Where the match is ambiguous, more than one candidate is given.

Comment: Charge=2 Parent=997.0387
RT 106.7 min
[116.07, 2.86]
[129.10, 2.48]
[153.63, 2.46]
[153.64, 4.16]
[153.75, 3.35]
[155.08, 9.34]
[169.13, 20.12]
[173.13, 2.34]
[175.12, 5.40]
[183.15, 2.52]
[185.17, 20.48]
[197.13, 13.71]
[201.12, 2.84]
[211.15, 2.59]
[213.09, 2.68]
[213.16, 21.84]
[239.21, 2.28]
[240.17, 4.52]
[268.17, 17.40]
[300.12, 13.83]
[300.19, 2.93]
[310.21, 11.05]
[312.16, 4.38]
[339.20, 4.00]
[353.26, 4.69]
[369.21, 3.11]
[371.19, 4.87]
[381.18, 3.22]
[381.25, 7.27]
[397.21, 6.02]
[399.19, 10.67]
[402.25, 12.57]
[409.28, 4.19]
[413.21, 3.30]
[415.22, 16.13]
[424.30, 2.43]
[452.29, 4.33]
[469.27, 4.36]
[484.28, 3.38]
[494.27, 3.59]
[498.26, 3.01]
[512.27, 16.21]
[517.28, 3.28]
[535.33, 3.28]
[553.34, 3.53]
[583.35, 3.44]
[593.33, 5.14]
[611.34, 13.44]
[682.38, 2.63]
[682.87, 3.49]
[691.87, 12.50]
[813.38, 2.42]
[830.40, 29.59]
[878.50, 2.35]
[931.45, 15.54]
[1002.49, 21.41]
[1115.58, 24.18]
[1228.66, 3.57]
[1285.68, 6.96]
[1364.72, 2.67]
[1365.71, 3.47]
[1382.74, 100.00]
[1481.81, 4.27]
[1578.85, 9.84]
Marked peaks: 175.12 = y1 | 402.25 = y3 | 517.28 = y4 | 830.40 = y7 | 931.45 = y8 | 1002.49 = y9 | 1115.58 = y10 | 1228.66 = y11 | 1285.68 = y12 | 1382.74 = y13 | 691.87 = y13++ | 1481.81 = y14 | 1578.85 = y15 | 213.16 = b2 | 300.19 = b3 | 415.22 = b4 | 512.27 = b5 | 611.34 = b6 | 878.50 = b9 | 813.38 = y7-NH3 | 1364.72 = y13-H2O | 1365.71 = y13-NH3 | 682.87 = y13-H2O++ | 397.21 = b4-H2O | 494.27 = b5-H2O | 593.33 = b6-H2O | 185.17 = a2 | 484.28 = a5 | 583.35 = a6 | 155.08 = internal PG | 169.13 = internal PV-CO | 197.13 = internal PV | 213.09 = internal DP | 268.17 = internal PGI | 300.12 = internal SDP | 312.16 = internal DPV | 381.25 = internal PGII | 399.19 = internal VSDP | 452.29 = internal PGIIA | 553.34 = internal PGIIAT
Sequence: LVSDPVPGIIATPSEDNLR (confidence 99%)
Modifications: none; Molecular formula: C87H145N23O30; Bond coverage: 14 of 18; Protein: E2 ubiquitin-conjugating enzyme (UBC13, Q5A513); Location: 15-33; Protein's organism: Candida albicans; Stretches of unproven order: L1-V2, P13-E15, N17-L18

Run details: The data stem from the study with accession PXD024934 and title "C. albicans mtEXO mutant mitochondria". The sample was sourced from Candida albicans. Recorded for this sample: material: isolated mitochondria; extract: FASP trypsin digest. The proteins were cleaved with trypsin. MS/MS on LTQ Orbitrap Elite, fragmentation by HCD.